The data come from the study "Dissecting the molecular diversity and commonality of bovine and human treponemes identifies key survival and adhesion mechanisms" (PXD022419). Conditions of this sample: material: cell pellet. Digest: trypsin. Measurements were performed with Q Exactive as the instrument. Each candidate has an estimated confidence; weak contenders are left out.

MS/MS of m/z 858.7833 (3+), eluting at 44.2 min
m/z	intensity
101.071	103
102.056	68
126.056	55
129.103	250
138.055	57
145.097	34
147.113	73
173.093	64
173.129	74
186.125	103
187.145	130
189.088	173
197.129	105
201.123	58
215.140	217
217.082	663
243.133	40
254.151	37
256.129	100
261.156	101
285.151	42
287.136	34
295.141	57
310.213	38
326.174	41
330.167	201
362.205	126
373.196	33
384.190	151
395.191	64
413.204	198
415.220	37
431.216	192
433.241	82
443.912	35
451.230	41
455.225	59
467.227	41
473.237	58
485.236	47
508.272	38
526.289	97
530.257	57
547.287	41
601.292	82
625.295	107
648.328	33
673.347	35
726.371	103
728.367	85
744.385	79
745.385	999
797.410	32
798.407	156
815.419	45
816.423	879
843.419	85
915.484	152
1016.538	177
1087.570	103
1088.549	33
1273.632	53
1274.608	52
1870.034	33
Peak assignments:
147.113,y1 +K
261.156,y2 +N
362.205,y3 +T
433.241,y4 +A
547.287,y5 +N
648.328,y6 +T
745.385,y7 +P
373.196,y7²⁺
816.423,y8 +A
915.484,y9 +V
1087.570,y11 +AT
217.082,b2 +SE
330.167,b3 +L
431.216,b4 +T
673.347,b6 +LE
744.385,b7 +A
1016.538,b10 +GKS
1273.632,b12 +EQ
129.103,y1-H2O
173.093,y3-NH3²⁺
530.257,y5-NH3
728.367,y7-NH3
798.407,y8-H2O
413.204,b4-H2O
526.289,b5-H2O
726.371,b7-H2O
189.088,a2
173.129,int(TV-CO)
186.125,int(GK)
187.145,int(LT-CO)
197.129,int(LT-H2O)
201.123,int(TV)
215.140,int(LT)
243.133,int(EL)
287.136,int(TNA)
384.190,int(APTN)
415.220,int(TLEA)
473.237,int(KSEQ)
485.236,int(PTNAT)
101.071,imm. Q
102.056,imm. E
Likeliest peptide: SELTLEAGKSEQLTATVAPTNATNK
Posterior probability: 99%
Modifications: none
Elemental formula: C108H184N30O42
Calculated monoisotopic mass: 2573.3184 Da
Backbone bonds with an ion: 17 of 24
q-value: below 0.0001
Protein match: BIG2 domain-containing protein (HMPREF9195_01118, A0AA87TEW6)
Protein positions: 49-73
Measured neutral mass: 2573.328 Da
Order not fixed by the main ion series: S1-E2, L5-E6, G8-S10, E11-Q12, L13-T14, A15-T16